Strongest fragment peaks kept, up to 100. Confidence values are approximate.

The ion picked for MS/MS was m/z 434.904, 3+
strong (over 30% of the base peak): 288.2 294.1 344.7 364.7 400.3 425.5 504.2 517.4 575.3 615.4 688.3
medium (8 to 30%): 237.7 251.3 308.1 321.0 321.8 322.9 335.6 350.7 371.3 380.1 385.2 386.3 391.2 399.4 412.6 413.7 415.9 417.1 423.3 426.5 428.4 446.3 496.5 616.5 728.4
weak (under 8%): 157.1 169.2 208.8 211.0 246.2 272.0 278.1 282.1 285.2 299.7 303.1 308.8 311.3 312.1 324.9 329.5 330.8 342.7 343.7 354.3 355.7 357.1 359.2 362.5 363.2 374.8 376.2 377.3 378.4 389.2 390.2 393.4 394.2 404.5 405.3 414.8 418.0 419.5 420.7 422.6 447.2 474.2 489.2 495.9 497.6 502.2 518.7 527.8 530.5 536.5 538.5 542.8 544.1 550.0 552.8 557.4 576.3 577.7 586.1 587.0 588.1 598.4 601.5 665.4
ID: M[Oxidation]RTPIIAGNWK
Confidence in the match: 99%
Next best: none close
Modifications: oxidation on M1
Formula: C58H95N17O15S
Intensity explained: 52%
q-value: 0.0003
From protein: Triosephosphate isomerase (tpiA, A6QF83)
Protein positions: 1-11
Observed mass: 1301.690 Da
Identified fragments: y4 (504.2) | b5 (615.4) | b7++ (400.3) | y5 (575.3) | y6++ (344.7) | b6++ (364.7) | y6 (688.3) | y5++ (288.2) | b5++ (308.1) | b6 (728.4) | b7-H2O++ (391.2) | b5 iso1 (616.5) | b4 (502.2) | y5 iso1 (576.3)

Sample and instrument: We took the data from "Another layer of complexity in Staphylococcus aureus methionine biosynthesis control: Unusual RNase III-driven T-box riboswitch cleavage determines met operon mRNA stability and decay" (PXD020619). Organism: Staphylococcus aureus subsp. aureus str. Newman. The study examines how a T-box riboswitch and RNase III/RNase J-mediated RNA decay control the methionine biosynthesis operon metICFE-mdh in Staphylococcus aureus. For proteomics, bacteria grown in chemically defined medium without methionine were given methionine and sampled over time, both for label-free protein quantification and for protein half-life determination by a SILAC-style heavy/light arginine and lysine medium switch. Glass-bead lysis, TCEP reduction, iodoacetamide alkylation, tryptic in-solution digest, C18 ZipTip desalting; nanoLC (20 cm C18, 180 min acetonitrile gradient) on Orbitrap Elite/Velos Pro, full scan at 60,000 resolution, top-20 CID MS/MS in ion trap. Proteolysis: trypsin. The spectra were recorded with CID fragmentation. Fragments were measured at unit resolution, so match them within 0.5 m/z.